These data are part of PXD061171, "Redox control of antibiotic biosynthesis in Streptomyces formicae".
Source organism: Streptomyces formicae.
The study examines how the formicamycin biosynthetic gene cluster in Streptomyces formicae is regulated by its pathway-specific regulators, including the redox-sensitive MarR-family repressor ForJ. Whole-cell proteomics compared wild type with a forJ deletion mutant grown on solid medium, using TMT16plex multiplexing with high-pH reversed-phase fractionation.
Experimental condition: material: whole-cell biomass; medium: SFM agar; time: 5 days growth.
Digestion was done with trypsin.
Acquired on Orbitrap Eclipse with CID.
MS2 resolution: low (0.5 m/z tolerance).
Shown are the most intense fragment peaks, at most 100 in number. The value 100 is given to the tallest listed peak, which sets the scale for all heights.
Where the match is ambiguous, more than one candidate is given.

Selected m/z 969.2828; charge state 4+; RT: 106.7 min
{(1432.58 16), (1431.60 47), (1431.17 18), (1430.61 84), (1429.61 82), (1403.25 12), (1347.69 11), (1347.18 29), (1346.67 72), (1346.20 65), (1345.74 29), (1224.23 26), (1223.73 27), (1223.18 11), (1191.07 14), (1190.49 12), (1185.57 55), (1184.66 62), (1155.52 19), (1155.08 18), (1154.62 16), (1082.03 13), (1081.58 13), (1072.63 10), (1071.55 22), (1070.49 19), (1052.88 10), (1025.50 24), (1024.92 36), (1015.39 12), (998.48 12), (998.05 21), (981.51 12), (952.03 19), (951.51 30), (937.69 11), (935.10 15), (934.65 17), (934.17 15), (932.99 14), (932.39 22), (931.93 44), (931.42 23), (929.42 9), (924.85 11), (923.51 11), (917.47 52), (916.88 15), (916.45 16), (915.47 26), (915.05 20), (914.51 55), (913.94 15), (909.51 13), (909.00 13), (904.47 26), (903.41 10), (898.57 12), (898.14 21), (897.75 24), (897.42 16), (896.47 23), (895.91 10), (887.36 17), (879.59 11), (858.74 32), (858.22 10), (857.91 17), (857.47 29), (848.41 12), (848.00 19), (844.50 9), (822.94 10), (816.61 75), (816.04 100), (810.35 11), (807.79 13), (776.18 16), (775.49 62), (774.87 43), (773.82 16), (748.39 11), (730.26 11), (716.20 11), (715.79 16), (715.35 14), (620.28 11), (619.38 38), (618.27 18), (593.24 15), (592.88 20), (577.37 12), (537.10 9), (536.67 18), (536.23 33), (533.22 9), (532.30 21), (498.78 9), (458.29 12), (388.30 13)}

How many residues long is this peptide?
31 residues.

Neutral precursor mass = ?
3873.102 Da, the result of (m/z minus 1.00728) times 4.

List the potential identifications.
1. (tmtpro)-VVDPEAVGLPLTAFISVK(tmtpro)PFDPSAPDDIAER (confidence 0.99)

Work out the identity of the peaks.
| m/z | ion |
|---|---|
| 1070.49 | y10 |
| 1429.61 | y13 |
| 1024.92 | y16^2 |
| 1154.62 | y18^2 |
| 1346.20 | y22^2 |
| 1430.61 | y24^2 |
| 618.27 | b3 |
| 844.50 | b5 |
| 1071.55 | b8 |
| 1184.66 | b9 |
| 914.51 | b15^2 |
| 1223.18 | b18^2 |
| 715.35 | b4 or y13^2 |
| 1072.63 | b8 iso1 |

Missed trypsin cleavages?
No.